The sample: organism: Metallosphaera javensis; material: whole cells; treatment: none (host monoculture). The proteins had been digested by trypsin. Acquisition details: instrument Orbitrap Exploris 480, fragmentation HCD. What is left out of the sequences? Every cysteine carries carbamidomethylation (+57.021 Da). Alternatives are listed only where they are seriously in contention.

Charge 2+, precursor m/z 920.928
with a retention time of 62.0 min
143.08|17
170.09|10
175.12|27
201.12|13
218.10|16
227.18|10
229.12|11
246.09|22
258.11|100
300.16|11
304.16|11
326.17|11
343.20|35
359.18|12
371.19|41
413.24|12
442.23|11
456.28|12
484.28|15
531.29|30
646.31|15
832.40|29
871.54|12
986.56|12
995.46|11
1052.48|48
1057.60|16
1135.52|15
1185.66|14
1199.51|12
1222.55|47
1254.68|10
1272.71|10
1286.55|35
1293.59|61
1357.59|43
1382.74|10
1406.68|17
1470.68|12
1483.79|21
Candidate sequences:
1. AADLLASM[Oxidation]GYWDNIER - 99%
Molecular formula: C80H121N21O27S
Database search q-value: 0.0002
Stretches of unproven order: N13-I14
Ions assigned: 143.08 = b2, 175.12 = y1, 201.12 = internal DL-CO, 227.18 = internal LL, 229.12 = internal DL, 258.11 = b3, 300.16 = internal ADL, 304.16 = y2, 343.20 = a4, 371.19 = b4, 413.24 = internal ADLL, 456.28 = a5, 484.28 = b5, 531.29 = y4, 646.31 = y5, 832.40 = y6, 995.46 = y7, 1052.48 = y8, 1135.52 = y9-CH4SO, 1199.51 = y9, 1222.55 = y10-CH4SO, 1286.55 = y10, 1293.59 = y11-CH4SO, 1357.59 = y11, 1406.68 = y12-CH4SO, 1470.68 = y12